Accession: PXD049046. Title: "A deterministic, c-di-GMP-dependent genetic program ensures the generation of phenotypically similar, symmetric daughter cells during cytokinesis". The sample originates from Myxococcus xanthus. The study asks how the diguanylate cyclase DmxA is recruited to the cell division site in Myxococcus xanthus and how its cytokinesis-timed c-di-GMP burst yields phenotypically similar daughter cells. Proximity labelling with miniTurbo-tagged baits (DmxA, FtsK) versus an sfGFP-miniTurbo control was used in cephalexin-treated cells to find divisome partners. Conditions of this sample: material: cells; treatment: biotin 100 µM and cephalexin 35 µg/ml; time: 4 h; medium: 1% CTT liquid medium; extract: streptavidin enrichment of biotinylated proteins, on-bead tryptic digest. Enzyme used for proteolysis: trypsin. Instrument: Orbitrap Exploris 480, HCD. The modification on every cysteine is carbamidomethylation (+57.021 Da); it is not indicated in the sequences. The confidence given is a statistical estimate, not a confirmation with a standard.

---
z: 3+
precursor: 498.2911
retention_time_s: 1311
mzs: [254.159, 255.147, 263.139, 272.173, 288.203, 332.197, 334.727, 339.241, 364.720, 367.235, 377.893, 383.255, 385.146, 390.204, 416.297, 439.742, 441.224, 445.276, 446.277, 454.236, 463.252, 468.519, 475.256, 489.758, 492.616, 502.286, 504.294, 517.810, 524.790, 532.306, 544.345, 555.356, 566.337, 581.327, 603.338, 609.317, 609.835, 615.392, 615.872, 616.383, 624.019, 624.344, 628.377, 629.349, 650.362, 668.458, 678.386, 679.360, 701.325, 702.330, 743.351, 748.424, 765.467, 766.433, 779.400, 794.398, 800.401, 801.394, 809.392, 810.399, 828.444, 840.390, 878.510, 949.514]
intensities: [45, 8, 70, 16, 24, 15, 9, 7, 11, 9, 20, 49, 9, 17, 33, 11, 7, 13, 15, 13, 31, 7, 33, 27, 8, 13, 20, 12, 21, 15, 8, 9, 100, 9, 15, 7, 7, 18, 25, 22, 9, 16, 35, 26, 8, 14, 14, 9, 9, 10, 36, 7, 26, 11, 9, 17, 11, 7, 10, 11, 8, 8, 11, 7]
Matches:
1) HVRPGMTVAVLGAGK 0.90
Formula: C65H113N21O17S
Calculated mass: 1491.8344 Da
Share of listed intensity explained: 18%
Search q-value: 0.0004
Peak identities:
- 332.197: y4
- 390.204: b7 2+
- 439.742: b8 2+
- 445.276: y5
- 475.256: b9 2+
- 492.616: prec-NH3 3+
- 502.286: y11 2+
- 524.790: b10 2+
- 544.345: y6
- 581.327: b11 2+
- 609.835: b12 2+
- 615.392: y7
- 678.386: y14 2+
- 779.400: b7
- 949.514: b9